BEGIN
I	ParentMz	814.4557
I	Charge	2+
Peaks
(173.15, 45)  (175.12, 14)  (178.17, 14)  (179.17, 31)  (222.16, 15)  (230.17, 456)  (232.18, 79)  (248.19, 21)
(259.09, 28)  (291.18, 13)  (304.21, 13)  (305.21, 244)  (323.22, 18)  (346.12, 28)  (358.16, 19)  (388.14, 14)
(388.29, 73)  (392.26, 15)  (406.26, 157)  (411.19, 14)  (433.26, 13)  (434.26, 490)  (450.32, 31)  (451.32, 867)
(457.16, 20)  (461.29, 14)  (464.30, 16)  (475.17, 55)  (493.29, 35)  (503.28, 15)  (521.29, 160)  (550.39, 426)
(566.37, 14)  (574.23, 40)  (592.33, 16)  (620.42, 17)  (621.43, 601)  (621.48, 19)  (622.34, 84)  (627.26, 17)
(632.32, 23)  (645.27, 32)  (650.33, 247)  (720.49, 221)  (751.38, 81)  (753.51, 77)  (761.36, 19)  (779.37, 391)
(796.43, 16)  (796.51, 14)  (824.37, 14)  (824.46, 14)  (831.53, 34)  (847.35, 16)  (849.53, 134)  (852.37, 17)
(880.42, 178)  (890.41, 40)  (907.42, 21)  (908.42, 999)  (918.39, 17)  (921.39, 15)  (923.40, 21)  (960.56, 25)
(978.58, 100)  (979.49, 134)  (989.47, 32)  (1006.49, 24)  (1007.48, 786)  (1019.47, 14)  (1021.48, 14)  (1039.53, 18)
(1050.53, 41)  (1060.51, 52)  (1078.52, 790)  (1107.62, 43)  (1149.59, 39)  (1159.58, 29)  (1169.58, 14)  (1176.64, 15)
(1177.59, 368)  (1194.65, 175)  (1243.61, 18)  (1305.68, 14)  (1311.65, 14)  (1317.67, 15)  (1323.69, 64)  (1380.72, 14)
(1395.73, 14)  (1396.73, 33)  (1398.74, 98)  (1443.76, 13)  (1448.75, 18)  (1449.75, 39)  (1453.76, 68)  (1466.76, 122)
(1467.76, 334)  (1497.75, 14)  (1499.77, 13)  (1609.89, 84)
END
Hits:
1. [+304.2071]-ESEEEVAVK[+304.2071], 0.99
Modified residues: a TMTpro tag on the N-terminus and a TMTpro tag on K9
Chemical formula: C58[13C]14H120N12[15N]4O25
Theoretical neutral mass: 1626.8962 Da
Intensity explained: 78%
Bonds covered: 8 of 8
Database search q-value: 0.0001
Protein: Histidine-rich calcium-binding protein (Hrc, Q9WVE4)
Residues: 420-428
Stretches of unproven order: none
Assignments:
m/z 451.32: y1+
m/z 550.39: y2+
m/z 621.43: y3+
m/z 720.49: y4+
m/z 849.53: y5+
m/z 978.58: y6+
m/z 1107.62: y7+
m/z 1194.65: y8+
m/z 434.26: b1+
m/z 521.29: b2+
m/z 650.33: b3+
m/z 779.37: b4+
m/z 908.42: b5+
m/z 1007.48: b6+
m/z 1078.52: b7+
m/z 1177.59: b8+
m/z 831.53: y5-H2O+
m/z 960.56: y6-H2O+
m/z 1176.64: y8-H2O+
m/z 503.28: b2-H2O+
m/z 632.32: b3-H2O+
m/z 761.36: b4-H2O+
m/z 890.41: b5-H2O+
m/z 989.47: b6-H2O+
m/z 1060.51: b7-H2O+
m/z 1159.58: b8-H2O+
m/z 406.26: a1+
m/z 493.29: a2+
m/z 622.34: a3+
m/z 751.38: a4+
m/z 880.42: a5+
m/z 979.49: a6+
m/z 1050.53: a7+
m/z 1149.59: a8+
m/z 259.09: int EE
m/z 346.12: int SEE
m/z 358.16: int EEV
m/z 388.14: int EEE
m/z 475.17: int SEEE
m/z 305.21: cleaved tag

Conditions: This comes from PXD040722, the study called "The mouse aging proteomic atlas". The sample material stems from Mus musculus. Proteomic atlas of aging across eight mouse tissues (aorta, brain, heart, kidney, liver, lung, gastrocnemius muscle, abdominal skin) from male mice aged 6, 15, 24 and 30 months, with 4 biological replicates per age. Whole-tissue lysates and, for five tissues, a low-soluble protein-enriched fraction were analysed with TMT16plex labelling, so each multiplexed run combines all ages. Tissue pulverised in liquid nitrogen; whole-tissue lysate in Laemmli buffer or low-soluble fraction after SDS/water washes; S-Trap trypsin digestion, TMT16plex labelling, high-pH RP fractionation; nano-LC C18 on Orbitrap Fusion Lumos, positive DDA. Protease: trypsin. Spectrometer: Orbitrap Fusion Lumos.